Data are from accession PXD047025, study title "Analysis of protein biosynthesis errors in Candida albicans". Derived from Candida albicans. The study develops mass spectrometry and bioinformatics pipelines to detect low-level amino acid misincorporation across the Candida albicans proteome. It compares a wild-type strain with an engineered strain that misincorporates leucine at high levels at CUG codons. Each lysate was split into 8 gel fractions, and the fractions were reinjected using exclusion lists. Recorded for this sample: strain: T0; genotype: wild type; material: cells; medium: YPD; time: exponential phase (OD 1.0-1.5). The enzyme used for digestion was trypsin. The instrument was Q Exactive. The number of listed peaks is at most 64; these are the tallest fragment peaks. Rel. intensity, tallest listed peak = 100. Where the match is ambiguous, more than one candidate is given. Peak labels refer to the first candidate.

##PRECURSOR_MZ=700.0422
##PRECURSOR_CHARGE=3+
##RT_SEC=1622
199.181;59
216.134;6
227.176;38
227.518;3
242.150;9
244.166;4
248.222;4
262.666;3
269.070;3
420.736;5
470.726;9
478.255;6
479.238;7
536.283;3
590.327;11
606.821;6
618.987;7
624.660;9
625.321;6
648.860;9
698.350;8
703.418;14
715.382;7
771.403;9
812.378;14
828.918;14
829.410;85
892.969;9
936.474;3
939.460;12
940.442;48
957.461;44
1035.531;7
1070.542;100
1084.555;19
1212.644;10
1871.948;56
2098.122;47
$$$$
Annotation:
590.327	y5+
703.418	y6+
420.736	y7++
478.255	y8++
1084.555	y9+
1212.644	y10+
606.821	y10++
771.403	y13++
828.918	y14++
892.969	y15++
1871.948	y16+
936.474	y16++
624.660	y16+++
227.176	b2+
698.350	b12++
199.181	a2+
2098.122	parent+
Sequences that fit: {"LLSKDESIKEDHLQSVTR": "very high"}
PTMs: none | Formula: C89H152N26O32 | Explained intensity: 45% | Backbone bonds with an ion: 10 of 17 | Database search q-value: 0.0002 | Protein: Ribosome biogenesis regulatory protein (RRS1, A0A1D8PCC8) | Position in protein: 38-55 | Taxon: Candida albicans | Order taken from the database: E6-I8, Q14-R18